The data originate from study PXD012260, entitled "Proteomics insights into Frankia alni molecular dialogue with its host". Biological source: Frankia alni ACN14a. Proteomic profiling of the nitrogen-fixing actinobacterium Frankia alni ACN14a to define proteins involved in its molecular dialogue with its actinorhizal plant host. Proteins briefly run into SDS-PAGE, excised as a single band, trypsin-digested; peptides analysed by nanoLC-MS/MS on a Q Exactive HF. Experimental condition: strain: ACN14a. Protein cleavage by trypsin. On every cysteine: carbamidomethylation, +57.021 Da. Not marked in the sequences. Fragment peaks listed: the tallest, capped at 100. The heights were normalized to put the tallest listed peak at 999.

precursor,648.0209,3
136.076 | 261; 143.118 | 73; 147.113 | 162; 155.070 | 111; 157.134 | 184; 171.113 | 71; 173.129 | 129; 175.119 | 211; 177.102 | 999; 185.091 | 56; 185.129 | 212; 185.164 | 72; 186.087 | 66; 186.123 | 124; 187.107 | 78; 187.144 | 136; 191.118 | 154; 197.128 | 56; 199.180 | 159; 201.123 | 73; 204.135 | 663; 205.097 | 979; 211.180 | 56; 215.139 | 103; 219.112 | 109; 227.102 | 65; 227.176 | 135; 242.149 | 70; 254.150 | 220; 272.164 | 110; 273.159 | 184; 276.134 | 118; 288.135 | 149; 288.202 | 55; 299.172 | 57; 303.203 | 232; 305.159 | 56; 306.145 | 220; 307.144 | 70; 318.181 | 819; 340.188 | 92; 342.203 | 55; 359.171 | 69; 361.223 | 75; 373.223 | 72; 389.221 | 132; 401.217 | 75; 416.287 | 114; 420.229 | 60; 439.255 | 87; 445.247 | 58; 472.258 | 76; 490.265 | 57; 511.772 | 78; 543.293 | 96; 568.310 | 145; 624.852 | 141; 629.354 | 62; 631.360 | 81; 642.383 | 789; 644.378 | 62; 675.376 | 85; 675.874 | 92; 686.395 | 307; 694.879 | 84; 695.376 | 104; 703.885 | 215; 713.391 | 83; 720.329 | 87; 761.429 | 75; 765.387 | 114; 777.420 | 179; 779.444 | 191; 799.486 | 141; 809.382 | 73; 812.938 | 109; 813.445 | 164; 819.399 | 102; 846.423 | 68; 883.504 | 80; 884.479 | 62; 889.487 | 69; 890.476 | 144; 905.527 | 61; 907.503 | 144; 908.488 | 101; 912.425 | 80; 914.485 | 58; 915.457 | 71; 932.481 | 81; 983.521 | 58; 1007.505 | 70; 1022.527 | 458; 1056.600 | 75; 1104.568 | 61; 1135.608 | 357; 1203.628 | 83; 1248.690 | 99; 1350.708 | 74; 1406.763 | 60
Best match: GFLAFGTLLDQHPELVGK
Conf.: 0.99
Calculated mass: 1941.0360 Da
Share of listed intensity explained: 69%
Cleavages seen: 15 of 17
Precursor neutral mass: 1941.041 Da
Residues whose order the peaks leave open: G1-F2, P13-E14
Interpreted peaks: a2+ (177.102) | b2+ (205.097) | b3+ (318.181) | y6+ (642.383) | y2+ (204.135) | y9+ (1022.527) | y10+ (1135.608) | y3+ (303.203) | internal FGT (306.145) | y13++ (703.885) | internal LA (185.129) | y7+ (779.444) | internal LA-CO (157.134) | y14++ (777.420) | y15++ iso1 (813.445) | y1+ (147.113) | internal LL-CO (199.180) | internal AF-CO (191.118) | internal FGT-H2O (288.135) | y10++ (568.310) | y8+ (907.503) | y8-NH3+ (890.476) | y11++ (624.852) | internal TL-CO (187.144) | internal LL (227.176) | b4+ (389.221) | y2-H2O+ (186.123) | internal AFG (276.134) | y4+ (416.287) | internal AF (219.112) | y15++ (812.938) | y13-NH3++ (695.376) | internal TL (215.139) | y11+ (1248.690) | internal PEL (340.188) | y12++ iso1 (675.874) | internal PELV (439.255) | y12++ (675.376) | y13-H2O++ (694.879) | y2-NH3+ (187.107) | y9++ (511.772) | y7-H2O+ (761.429) | a4+ (361.223) | y8-H2O+ (889.487) | internal PE (227.102) | y13+ (1406.763) | y8-H2O++ (445.247) | internal TL-H2O (197.128) | internal LLD (342.203)